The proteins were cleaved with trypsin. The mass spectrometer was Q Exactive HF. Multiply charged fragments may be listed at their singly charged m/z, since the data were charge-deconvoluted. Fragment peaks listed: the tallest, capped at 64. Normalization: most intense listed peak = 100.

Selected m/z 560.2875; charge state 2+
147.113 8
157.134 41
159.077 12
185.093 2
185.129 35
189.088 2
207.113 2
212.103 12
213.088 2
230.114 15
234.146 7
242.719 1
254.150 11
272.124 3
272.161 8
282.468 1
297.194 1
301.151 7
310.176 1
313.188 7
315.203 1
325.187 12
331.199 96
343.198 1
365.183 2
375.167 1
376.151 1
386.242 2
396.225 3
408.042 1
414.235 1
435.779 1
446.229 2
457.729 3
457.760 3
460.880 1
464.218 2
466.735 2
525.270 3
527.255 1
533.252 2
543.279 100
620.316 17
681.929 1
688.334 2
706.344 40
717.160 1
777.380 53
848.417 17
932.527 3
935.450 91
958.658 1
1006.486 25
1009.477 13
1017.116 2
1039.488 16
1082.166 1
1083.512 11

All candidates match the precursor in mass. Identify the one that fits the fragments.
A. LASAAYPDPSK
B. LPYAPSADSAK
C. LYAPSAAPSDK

LASAAYPDPSK, option A. Matched fragment ions of the b and y series: 14 for A, 2 for B and 3 for C.

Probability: 99%
Fragment assignments: 543.28 [y5]; 331.20 [y3]; 935.45 [y9]; 777.38 [y7]; 157.13 [a2]; 706.34 [y6]; 185.13 [b2]; 1006.49 [y10]; 848.42 [y8]; 230.11 [internal ASA]; 212.10 [internal ASA-H2O]; 159.08 [internal AS]; 325.19 [b4-H2O]; 254.15 [b3-H2O]; 272.16 [b3]; 147.11 [y1]; 301.15 [internal ASAA]; 313.19 [y3-H2O]; 234.15 [y2]; 396.23 [b5-H2O]; 525.27 [y5-H2O]; 446.23 [y4]; 688.33 [y6-H2O]; 185.09 [internal PS]; 213.09 [internal PD]; 386.24 [a5]; 376.15 [internal YPD]; 414.24 [b5]; 315.20 [a4]; 343.20 [b4]